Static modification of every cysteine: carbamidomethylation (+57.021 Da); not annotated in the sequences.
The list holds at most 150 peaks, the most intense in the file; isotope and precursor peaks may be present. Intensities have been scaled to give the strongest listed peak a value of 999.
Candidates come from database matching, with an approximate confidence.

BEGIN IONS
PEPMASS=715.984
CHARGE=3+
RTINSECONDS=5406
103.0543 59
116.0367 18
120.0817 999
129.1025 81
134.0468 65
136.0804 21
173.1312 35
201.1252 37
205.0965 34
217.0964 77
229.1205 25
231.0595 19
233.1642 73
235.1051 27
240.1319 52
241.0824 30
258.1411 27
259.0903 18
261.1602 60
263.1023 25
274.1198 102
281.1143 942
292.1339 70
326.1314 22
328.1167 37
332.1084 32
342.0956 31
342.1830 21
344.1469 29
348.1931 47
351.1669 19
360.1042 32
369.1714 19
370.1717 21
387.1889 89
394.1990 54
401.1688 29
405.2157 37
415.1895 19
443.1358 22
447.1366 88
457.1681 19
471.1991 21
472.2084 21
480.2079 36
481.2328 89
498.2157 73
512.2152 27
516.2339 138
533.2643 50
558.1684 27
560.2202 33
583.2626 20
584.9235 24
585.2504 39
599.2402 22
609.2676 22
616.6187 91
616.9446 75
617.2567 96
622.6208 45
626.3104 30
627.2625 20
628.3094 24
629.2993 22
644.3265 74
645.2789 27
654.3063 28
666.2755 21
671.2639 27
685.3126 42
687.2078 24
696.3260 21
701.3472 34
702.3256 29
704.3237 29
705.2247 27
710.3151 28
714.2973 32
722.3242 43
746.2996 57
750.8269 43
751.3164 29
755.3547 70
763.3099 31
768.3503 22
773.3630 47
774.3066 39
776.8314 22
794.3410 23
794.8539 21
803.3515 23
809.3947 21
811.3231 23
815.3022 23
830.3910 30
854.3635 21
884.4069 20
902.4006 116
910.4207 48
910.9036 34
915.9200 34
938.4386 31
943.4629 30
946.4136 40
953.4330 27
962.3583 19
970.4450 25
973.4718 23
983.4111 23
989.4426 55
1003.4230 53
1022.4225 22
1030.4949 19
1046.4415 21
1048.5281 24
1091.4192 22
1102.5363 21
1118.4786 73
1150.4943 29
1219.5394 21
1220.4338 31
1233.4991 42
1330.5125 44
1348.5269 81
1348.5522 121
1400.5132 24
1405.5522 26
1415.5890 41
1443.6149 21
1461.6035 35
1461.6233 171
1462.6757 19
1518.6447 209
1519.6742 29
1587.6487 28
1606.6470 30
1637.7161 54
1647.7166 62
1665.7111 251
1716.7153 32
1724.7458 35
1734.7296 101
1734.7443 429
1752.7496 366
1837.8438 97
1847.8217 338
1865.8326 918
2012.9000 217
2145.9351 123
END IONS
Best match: KEEEKEESEDDLGFSLFD - 99%
Matched intensity: 68% | Bonds covered: 16 of 17 | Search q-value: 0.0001 | Measured neutral mass: 2144.930 Da
Fragment annotation: 120.0817: Imm-F | 281.1143: y2 | 1865.8326: b16 | 1752.7496: b15 | 1847.8217: b16-H2O | 1665.7111: b14 | 2012.9000: b17 | 1518.6447: b13 | 1461.6233: b12 | 516.2339: b4 | 2145.9351: parent | 902.4006: b7 | 1734.7296: b15-H2O | 1837.8438: a16 | 617.2567: b10^2 | 481.2328: y4 | 387.1889: b3 | 447.1366: int. SEDD | 1348.5269: b11 | 644.3265: b5 | 233.1642: int. LF-CO | 1118.4786: b9 | 498.2157: b4-H2O | 755.3547: b6-H2O | 134.0468: y1 | 1647.7166: b14-H2O | 261.1602: int. LF | 989.4426: b8 | 394.1990: y3 | 1637.7161: a14 | 240.1319: b2-H2O | 773.3630: b6 | 348.1931: int. FSL | 1330.5125: b11-H2O | 722.3242: b12-H2O^2 | 750.8269: b13-H2O^2 | 685.3126: y6 | 1233.4991: b10 | 201.1252: int. SL | 405.2157: int. LGFS | 1724.7458: a15 | 205.0965: int. GF | 332.1084: int. SED | 360.1042: int. EDD | 342.0956: int. EDD-H2O | 626.3104: b5-H2O | 241.0824: int. EE-H2O | 401.1688: int. DDLG | 751.3164: b13-NH3^2 | 344.1469: int. DDL | 710.3151: parent-NH3^3 | 258.1411: b2 | 263.1023: y2-H2O | 229.1205: int. DL | 628.3094: y5 | 1443.6149: b12-H2O | 884.4069: b7-H2O | 231.0595: int. DD | 369.1714: b3-H2O | 259.0903: int. EE

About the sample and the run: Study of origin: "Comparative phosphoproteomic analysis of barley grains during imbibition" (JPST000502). Conditions of this sample: organism: Hordeum vulgare; strain: Golden Promise; material: embryo; extract: phosphopeptide enrichment (HAMMOC, titania). Protease used: trypsin. Instrument | TripleTOF 5600.